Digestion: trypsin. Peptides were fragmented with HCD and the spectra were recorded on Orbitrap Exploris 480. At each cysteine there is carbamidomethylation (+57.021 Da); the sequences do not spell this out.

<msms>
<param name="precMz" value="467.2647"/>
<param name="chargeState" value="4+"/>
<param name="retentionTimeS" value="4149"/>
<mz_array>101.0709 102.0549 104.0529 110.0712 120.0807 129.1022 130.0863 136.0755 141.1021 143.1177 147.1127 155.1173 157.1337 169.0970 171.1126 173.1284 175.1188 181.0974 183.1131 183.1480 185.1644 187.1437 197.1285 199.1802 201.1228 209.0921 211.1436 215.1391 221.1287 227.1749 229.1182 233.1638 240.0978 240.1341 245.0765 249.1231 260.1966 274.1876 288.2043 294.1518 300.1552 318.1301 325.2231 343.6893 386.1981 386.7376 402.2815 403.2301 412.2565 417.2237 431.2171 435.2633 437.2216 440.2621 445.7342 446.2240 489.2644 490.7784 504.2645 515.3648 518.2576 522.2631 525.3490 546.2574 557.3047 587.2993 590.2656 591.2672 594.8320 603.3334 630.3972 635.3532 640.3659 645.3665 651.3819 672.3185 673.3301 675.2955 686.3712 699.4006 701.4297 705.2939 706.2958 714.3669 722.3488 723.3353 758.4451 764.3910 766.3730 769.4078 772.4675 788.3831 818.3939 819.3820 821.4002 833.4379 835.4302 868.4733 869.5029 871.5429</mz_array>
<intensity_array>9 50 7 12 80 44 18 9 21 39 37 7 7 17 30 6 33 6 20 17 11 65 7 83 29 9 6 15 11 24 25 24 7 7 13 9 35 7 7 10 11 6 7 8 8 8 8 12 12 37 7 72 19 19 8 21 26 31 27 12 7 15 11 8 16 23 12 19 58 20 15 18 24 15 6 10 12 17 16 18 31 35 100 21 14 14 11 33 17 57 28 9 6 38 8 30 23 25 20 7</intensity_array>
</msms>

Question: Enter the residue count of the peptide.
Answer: 17 residues in total.

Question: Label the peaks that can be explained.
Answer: 175.1188 is y1+ +R | 402.2815 is y3+ +VK | 515.3648 is y4+ +I | 630.3972 is y5+ +D | 701.4297 is y6+ +A | 772.4675 is y7+ +A | 386.7376 is y7++ | 435.2633 is y8++ +P | 325.2231 is b3+ +KPV | 412.2565 is b4+ +S | 640.3659 is b6+ +ID | 769.4078 is b7+ +E | 868.4733 is b8+ +V | 490.7784 is y9-H2O++ | 102.0549 is Imm-E

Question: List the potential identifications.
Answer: KPVSIDEVEPAADIVKR
Confidence: 0.98
Close rivals: none in contention

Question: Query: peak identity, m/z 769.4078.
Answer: m/z 769.4078 is due to b7+, that is, the first 7 residues (KPVSIDE), charge 1+.

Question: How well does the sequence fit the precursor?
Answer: The deviation from the calculated m/z of 467.2637 is +2.1 ppm.